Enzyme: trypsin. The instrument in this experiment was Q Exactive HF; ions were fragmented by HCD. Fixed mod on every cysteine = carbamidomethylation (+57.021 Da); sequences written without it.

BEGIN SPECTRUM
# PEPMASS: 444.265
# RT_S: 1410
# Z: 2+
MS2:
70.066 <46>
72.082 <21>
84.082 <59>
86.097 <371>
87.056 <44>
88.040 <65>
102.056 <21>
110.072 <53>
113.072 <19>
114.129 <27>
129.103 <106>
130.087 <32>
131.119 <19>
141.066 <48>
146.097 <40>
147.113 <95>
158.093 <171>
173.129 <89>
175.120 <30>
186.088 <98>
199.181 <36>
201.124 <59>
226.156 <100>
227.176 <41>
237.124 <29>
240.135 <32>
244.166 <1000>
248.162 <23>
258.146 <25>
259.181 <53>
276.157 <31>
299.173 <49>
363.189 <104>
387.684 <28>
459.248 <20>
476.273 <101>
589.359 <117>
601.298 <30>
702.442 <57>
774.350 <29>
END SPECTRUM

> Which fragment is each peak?
147.113 y1, 276.157 y2, 363.189 y3, 476.273 y4, 589.359 y5, 702.442 y6, 186.088 b2, 299.173 b3, 129.103 y1-H2O, 130.087 y1-NH3, 258.146 y2-H2O, 459.248 y4-NH3, 87.056 a1, 158.093 a2, 84.082 K-NH3 immonium, 86.097 L/I immonium, 102.056 E immonium

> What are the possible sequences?
NAIILSEK
Certainty: secure, 99%

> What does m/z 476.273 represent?
m/z 476.273 is labelled y4, which refers to the last 4 residues (LSEK), charge 1+.

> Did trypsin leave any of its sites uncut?
No missed sites.